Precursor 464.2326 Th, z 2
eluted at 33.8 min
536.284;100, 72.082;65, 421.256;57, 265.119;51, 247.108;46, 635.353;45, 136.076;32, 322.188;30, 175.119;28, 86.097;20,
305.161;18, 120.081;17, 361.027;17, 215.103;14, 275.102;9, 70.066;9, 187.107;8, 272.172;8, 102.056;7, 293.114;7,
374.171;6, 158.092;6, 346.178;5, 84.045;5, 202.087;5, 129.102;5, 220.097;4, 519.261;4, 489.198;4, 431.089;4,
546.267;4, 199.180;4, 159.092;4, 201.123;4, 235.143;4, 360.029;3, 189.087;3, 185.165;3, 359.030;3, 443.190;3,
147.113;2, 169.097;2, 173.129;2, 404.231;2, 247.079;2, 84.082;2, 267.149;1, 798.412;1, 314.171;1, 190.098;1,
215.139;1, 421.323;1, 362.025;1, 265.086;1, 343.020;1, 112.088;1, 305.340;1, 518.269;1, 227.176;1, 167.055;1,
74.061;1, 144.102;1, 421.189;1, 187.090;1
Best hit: EYVDVFR
Certainty: 99%
Modifications: none
Formula: C43H62N10O13
Mass error: +0.9 ppm
Cleavages seen: 6 of 6
Source protein: Aspartate--tRNA ligase, cytoplasmic (BJF96_g3800, A0A2J8C7E0)
Protein positions: 543-549
Taxon: Verticillium dahliae
Measured neutral mass: 926.451 Da
Order taken from the database: none
Annotated peaks:
536.284;100 (y4), 72.082;65 (imm(V)), 421.256;57 (y3), 265.119;51 (a2), 247.108;46 (?), 635.353;45 (y5), 136.076;32 (imm(Y)), 322.188;30 (y2), 175.119;28 (y1), 86.097;20 (?),
305.161;18 (y2-NH3), 120.081;17 (imm(F)), 361.027;17 (?), 215.103;14 (int. VD), 275.102;9 (b2-H2O), 70.066;9 (?), 187.107;8 (int. VD-CO), 272.172;8 (?), 102.056;7 (a1), 293.114;7 (b2),
374.171;6 (b3-H2O), 158.092;6 (y1-NH3), 346.178;5 (?), 84.045;5 (imm(E-H2O)), 202.087;5 (?), 129.102;5 (?), 220.097;4 (?), 519.261;4 (y4-NH3), 489.198;4 (b4-H2O), 431.089;4 (?),
546.267;4 (?), 199.180;4 (?), 159.092;4 (?), 201.123;4 (?), 235.143;4 (?), 360.029;3 (?), 189.087;3 (?), 185.165;3 (?), 359.030;3 (?), 443.190;3 (?),
147.113;2 (?), 169.097;2 (?), 173.129;2 (?), 404.231;2 (y3-NH3), 247.079;2 (?), 84.082;2 (?), 267.149;1 (?), 798.412;1 (y6), 314.171;1 (int. VDV), 190.098;1 (?),
215.139;1 (?), 421.323;1 (?), 362.025;1 (?), 265.086;1 (?), 343.020;1 (?), 112.088;1 (imm(R-NH3)), 305.340;1 (?), 518.269;1 (y4-H2O), 227.176;1 (?), 167.055;1 (?),
74.061;1 (?), 144.102;1 (?), 421.189;1 (?), 187.090;1 (?)

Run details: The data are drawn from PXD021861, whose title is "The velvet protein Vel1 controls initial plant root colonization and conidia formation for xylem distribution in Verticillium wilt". This one is from Verticillium dahliae JR2. Sample details: strain: JR2; material: vegetative mycelium; medium: potato dextrose medium; time: 72 h growth; extract: GFP-Trap affinity pull-down eluate. Enzyme used for proteolysis: trypsin. Spectra were acquired by HCD fragmentation; the instrument was Q Exactive HF.